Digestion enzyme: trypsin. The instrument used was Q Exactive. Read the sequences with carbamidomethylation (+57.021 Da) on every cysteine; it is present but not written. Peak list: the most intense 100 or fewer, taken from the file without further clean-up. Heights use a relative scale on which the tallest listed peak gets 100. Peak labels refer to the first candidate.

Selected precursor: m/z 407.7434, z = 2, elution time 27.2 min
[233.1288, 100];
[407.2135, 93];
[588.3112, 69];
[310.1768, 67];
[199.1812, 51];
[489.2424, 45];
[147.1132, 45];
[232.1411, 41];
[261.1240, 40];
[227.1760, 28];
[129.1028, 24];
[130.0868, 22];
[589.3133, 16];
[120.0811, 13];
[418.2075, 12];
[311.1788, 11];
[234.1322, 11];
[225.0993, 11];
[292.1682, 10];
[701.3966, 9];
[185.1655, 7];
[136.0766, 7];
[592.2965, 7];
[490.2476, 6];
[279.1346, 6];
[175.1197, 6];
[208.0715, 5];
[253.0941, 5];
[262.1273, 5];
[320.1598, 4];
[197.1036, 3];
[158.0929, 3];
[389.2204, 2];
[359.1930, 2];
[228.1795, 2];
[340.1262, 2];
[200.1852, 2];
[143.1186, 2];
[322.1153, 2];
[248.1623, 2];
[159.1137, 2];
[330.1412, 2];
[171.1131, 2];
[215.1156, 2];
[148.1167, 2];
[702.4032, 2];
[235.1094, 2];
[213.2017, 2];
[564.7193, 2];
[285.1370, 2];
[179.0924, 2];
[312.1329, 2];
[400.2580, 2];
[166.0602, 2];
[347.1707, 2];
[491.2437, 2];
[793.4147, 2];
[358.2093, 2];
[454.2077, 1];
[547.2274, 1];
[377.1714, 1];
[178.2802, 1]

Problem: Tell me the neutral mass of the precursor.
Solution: 813.472 Da = 2 × (m/z − 1.00728).

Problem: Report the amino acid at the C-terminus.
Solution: Residue: arginine (R).

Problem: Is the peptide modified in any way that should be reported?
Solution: No modification to report.

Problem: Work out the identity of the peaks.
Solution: 175.1197 y1, 232.1411 y2, 347.1707 y3, 418.2075 y4, 489.2424 y5, 588.3112 y6, 701.3966 y7, 227.1760 b2, 158.0929 y1-NH3, 215.1156 y2-NH3, 330.1412 y3-NH3, 199.1812 a2, 200.1852 a2 isotope, 228.1795 b2 isotope, 490.2476 y5 isotope, 589.3133 y6 isotope, 702.4032 y7 isotope

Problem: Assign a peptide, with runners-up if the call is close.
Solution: LLVAADGR [99%]

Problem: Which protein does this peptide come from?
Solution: UbiH, 2-octaprenyl-6-methoxyphenol hydroxylase (ubiH, Q577X2), residues 199 to 206.

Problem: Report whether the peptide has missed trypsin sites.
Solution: No missed cleavages.

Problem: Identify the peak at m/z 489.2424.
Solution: m/z 489.2424 corresponds to y5, i.e. the last 5 residues (AADGR), charge 1+.

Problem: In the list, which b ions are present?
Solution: b2.